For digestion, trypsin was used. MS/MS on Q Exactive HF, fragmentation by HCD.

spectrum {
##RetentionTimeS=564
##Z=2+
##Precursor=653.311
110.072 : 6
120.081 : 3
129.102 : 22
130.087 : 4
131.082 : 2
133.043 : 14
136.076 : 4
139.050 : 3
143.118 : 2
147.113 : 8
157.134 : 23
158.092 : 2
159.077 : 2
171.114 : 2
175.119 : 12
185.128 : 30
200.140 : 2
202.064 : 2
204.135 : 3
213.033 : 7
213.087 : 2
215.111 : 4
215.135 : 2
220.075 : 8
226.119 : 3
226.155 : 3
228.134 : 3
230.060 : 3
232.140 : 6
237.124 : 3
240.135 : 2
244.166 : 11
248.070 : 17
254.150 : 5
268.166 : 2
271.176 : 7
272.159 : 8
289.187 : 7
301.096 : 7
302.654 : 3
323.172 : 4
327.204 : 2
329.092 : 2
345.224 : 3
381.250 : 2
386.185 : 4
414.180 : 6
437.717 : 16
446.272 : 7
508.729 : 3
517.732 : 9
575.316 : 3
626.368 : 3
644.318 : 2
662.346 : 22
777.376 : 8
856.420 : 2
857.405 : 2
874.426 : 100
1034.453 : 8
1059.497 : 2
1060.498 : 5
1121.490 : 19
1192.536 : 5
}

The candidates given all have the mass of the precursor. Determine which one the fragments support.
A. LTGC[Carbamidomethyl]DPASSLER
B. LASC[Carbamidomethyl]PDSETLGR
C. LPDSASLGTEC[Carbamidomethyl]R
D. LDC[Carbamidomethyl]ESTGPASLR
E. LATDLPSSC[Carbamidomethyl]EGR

B, i.e. LASC[Carbamidomethyl]PDSETLGR.

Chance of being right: 99%
Peak assignments: 131.082 internal AS-28, 133.043 imm C(cam), 143.118 internal LG-28, 157.134 a2, 158.092 y1-17, 159.077 internal AS, 171.114 internal LG, 175.119 y1, 185.128 b2, 213.087 internal PD, 215.111 y2-17, 220.075 internal SC[Carbamidomethyl]-28, 230.060 internal SC[Carbamidomethyl]-18, 232.140 y2, 244.166 a3, 248.070 internal SC[Carbamidomethyl], 254.150 b3-18, 272.159 b3, 345.224 y3, 414.180 b4-18, 437.717 y8^2, 446.272 y4, 508.729 y9-18^2, 517.732 y9^2, 575.316 y5, 662.346 y6, 777.376 y7, 856.420 y8-18, 857.405 y8-17, 874.426 y8, 1034.453 y9, 1121.490 y10, 1192.536 y11